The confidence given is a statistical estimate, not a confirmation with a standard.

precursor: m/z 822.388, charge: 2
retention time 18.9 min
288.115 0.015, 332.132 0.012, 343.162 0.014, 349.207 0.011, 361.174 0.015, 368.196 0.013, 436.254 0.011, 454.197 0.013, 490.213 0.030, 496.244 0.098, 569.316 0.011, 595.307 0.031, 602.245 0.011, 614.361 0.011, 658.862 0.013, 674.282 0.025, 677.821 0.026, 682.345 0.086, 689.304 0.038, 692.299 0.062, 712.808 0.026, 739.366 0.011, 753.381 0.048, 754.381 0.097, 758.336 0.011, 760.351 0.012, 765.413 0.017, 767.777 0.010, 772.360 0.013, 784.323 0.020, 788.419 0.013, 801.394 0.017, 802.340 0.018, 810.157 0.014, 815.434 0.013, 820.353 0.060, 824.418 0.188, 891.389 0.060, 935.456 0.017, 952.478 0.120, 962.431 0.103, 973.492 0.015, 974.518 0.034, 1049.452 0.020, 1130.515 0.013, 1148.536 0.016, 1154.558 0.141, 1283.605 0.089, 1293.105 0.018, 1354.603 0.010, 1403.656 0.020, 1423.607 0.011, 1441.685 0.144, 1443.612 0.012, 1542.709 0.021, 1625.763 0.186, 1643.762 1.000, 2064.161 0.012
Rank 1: TTSAEW[Oxidation]QAASVEYGK
Confidence: very likely, 90%
Runners-up: none in contention
PTMs: oxidation on W6
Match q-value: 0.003
Organism: Phytophthora nicotianae
Assignments:
343.162: b4-H2O
361.174: b4
368.196: y7-H2O^2
490.213: b5
496.244: y4
595.307: y5
674.282: b6-H2O
677.821: y12^2
682.345: y6
692.299: b6
712.808: y13-NH3^2
753.381: y7
802.340: b7-H2O
820.353: b7
824.418: y8
891.389: b8
935.456: y9-NH3
952.478: y9
962.431: b9
1049.452: b10
1130.515: b11-H2O
1148.536: b11
1154.558: y10
1283.605: y11
1423.607: b13-NH3
1441.685: y13
1542.709: y14
1643.762: parent

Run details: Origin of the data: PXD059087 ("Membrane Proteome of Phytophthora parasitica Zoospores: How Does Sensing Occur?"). The sample material stems from Phytophthora nicotianae. Sample conditions: material: zoospore flagella membrane fraction; time: zoospore stage; medium: V8 liquid medium, then 2% water agar for 7 days, zoospores released in water; extract: membrane-enriched (Mem-PER), SDS-PAGE gel band in-gel tryptic digest. The enzyme used for digestion was trypsin. MS/MS acquired on timsTOF Pro.